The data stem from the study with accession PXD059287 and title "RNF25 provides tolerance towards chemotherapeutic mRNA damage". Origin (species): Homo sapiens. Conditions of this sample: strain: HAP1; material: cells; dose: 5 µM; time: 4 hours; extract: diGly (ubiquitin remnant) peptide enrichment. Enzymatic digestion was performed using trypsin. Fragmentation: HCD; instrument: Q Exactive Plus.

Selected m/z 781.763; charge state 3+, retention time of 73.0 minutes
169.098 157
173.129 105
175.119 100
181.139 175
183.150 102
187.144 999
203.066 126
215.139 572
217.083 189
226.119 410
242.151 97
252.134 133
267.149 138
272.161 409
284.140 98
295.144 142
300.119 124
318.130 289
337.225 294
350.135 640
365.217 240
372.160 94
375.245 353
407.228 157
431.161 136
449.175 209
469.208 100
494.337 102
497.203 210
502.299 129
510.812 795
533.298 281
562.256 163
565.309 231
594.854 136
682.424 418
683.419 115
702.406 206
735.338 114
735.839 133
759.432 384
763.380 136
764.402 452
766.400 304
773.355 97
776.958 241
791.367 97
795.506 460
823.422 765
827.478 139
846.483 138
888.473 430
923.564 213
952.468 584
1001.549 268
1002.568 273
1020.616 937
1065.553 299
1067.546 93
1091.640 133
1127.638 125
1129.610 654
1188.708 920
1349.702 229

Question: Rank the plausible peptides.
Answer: TDTMIQTPGPLPAPQLTSTVLR[Label:13C(6)]
How sure: firm

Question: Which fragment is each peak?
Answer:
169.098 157 unknown
173.129 105 unknown
175.119 100 unknown
181.139 175 y1
183.150 102 unknown
187.144 999 unknown
203.066 126 unknown
215.139 572 unknown
217.083 189 b2
226.119 410 unknown
242.151 97 unknown
252.134 133 internal PGP
267.149 138 unknown
272.161 409 unknown
284.140 98 unknown
295.144 142 unknown
300.119 124 b3-H2O
318.130 289 b3
337.225 294 unknown
350.135 640 unknown
365.217 240 internal PGPL
372.160 94 unknown
375.245 353 unknown
407.228 157 unknown
431.161 136 b4-H2O
449.175 209 b4
469.208 100 unknown
494.337 102 y4
497.203 210 unknown
502.299 129 y9-NH3²⁺
510.812 795 y9²⁺
533.298 281 unknown
562.256 163 b5
565.309 231 unknown
594.854 136 y11²⁺
682.424 418 y6
683.419 115 unknown
702.406 206 unknown
735.338 114 unknown
735.839 133 unknown
759.432 384 unknown
763.380 136 unknown
764.402 452 unknown
766.400 304 unknown
773.355 97 b7-H2O
776.958 241 y15²⁺
791.367 97 b7
795.506 460 y7
823.422 765 unknown
827.478 139 y16²⁺
846.483 138 unknown
888.473 430 unknown
923.564 213 y8
952.468 584 unknown
1001.549 268 unknown
1002.568 273 unknown
1020.616 937 y9
1065.553 299 unknown
1067.546 93 unknown
1091.640 133 y10
1127.638 125 unknown
1129.610 654 unknown
1188.708 920 y11
1349.702 229 unknown

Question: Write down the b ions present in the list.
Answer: b2, b3, b4, b5 and b7.

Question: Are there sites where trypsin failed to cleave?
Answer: No site was missed.

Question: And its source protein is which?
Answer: Cohesin subunit SA-1 (STAG1, Q8WVM7), residues 1102 to 1123.